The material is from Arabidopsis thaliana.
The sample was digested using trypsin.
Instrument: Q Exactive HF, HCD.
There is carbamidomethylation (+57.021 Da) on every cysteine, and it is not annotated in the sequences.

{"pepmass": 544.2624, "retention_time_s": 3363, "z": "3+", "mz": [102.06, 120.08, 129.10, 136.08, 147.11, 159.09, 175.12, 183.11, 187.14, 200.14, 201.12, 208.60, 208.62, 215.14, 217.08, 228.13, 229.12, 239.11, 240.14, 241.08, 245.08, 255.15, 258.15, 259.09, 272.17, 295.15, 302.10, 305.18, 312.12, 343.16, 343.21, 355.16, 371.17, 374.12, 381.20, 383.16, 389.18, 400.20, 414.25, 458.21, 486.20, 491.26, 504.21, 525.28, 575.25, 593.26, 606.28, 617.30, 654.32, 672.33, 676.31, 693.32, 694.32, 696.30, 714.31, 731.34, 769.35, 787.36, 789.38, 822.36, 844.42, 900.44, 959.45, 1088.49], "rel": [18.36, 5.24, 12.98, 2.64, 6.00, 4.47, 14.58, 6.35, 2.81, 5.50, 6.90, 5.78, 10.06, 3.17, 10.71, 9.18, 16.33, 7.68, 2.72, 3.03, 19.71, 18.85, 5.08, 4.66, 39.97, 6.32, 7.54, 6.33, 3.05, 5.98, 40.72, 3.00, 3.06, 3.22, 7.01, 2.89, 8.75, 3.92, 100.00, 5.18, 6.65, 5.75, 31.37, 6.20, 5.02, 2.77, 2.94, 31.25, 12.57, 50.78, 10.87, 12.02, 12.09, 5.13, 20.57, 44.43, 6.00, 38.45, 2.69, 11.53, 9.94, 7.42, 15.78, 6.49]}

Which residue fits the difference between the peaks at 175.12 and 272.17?
The spacing of 97.05 matches proline (P), whose residue mass is 97.05.

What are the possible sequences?
KEMDINLDEEAAPR
Match confidence: almost certain, 99%

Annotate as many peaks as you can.
y4 (414.25) | y6 (672.33) | b6 (731.34) | y3 (343.21) | y2 (272.17) | y7 (787.36) | b4 (504.21) | b5 (617.30) | b6-NH3 (714.31) | internal-DE (245.08) | y2-NH3 (255.15) | E immonium (102.06) | internal-DI (229.12) | b8 (959.45) | y1 (175.12) | y6-H2O (654.32) | internal-DE-CO (217.08) | b7 (844.42) | internal-IN (228.13) | b3 (389.18) | y8 (900.44) | internal-DI-CO (201.12) | b4-H2O (486.20) | b9 (1088.49) | y5-H2O (525.28) | y7-H2O (769.35) | internal-DIN (343.16) | internal-IN-CO (200.14) | b2 (258.15) | internal-EE (259.09) | internal-DEE (374.12) | b3-H2O (371.17) | internal-EE-H2O (241.08) | b2-H2O (240.14)

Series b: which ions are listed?
b2, b3, b4, b5, b6, b7, b8 and b9.